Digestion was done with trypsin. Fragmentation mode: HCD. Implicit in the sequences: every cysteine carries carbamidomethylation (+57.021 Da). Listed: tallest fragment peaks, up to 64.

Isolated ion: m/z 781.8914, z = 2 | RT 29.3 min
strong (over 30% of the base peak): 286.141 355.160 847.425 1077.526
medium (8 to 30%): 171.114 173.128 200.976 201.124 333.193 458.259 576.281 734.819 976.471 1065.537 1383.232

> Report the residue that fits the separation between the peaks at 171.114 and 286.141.
The interval measures 115.027 and matches aspartate (D), residue mass 115.027.

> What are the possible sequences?
1) LGDSITEGTINEWK [0.99]

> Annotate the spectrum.
171.114 -> b2+; 173.128 -> int SI-CO; 201.124 -> int SI; 286.141 -> b3+; 333.193 -> y2+; 355.160 -> b4-H2O+; 576.281 -> y4+; 847.425 -> y7+; 976.471 -> y8+; 1077.526 -> y9+

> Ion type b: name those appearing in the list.
b2 and b3.

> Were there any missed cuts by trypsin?
None.